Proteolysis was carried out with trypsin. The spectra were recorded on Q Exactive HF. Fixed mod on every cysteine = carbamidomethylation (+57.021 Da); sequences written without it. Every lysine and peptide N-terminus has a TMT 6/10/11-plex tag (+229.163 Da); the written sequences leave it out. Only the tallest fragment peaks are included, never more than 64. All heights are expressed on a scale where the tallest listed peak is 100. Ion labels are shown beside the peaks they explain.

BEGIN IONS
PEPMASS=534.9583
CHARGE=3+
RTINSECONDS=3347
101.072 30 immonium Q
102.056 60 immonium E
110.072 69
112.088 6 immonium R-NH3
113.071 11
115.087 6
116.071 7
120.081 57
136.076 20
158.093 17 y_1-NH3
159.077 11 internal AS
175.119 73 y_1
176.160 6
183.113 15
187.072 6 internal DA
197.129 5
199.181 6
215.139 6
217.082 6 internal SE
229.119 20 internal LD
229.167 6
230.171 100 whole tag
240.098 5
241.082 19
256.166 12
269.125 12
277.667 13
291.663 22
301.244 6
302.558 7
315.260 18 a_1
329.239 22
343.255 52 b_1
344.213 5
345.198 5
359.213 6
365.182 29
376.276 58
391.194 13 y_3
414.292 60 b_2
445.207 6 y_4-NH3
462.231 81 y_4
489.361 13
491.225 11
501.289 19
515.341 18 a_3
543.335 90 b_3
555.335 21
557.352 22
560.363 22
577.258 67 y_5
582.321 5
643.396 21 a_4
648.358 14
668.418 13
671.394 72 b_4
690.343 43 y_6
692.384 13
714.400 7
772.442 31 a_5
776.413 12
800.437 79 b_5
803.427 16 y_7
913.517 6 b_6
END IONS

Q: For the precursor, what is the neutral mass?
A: The m/z less the proton mass (1.00728), all multiplied by 3, is 1601.853 Da.

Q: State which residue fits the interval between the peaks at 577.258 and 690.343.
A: Here the gap is 113.085, a match for leucine or isoleucine (L/I) with its residue mass of 113.084.

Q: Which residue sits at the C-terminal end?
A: The residue is arginine (R).

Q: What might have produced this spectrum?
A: IAEQELLDASER - 99%

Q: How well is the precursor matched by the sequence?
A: A theoretical m/z of 534.9561 puts the error at +4.2 ppm.

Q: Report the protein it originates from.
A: Myosin-2 (Myh2, G3UW82), residues 1708 to 1719 (shared; other genes: 2).